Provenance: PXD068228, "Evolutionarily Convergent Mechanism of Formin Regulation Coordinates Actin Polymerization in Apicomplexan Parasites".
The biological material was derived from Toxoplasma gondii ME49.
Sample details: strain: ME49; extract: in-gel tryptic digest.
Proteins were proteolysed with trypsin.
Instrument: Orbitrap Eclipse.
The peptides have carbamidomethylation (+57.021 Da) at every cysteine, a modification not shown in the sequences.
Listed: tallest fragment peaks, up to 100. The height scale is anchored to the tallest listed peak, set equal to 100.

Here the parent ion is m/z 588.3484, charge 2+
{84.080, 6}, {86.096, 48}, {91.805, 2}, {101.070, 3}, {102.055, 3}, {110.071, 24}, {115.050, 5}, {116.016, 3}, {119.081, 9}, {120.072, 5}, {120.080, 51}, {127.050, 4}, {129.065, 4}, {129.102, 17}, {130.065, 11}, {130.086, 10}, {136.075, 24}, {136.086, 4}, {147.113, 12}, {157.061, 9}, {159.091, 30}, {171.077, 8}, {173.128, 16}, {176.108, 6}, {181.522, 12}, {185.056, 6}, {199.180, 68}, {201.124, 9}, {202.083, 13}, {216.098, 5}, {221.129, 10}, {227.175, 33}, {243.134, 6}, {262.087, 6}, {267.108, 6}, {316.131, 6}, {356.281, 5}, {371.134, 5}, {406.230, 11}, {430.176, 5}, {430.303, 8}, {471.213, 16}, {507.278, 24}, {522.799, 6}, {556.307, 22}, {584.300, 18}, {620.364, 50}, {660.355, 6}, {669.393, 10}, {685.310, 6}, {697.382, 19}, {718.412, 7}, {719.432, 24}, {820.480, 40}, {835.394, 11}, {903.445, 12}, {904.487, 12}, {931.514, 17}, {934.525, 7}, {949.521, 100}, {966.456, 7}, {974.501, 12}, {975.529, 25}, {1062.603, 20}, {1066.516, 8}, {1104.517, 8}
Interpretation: LLETVLTSTAK
Certainty: 0.99
Mods: none; Elemental formula: C52H94N12O18; Monoisotopic mass: 1174.6809 Da; Explained intensity: 50%; Species: Toxoplasma gondii; Observed mass: 1174.682 Da; Residues whose order the peaks leave open: S8-A10
Peak annotations:
* 84.080 = imm. K-17
* 86.096 = imm. L/I
* 102.055 = imm. E
* 129.102 = y1-18
* 130.086 = y1-17
* 147.113 = y1
* 199.180 = a2
* 201.124 = y2-17
* 227.175 = b2
* 243.134 = LE internal
* 406.230 = y4
* 507.278 = y5
* 522.799 = y10-18^2+
* 620.364 = y6
* 719.432 = y7
* 820.480 = y8
* 931.514 = y9-18
* 949.521 = y9
* 1062.603 = y10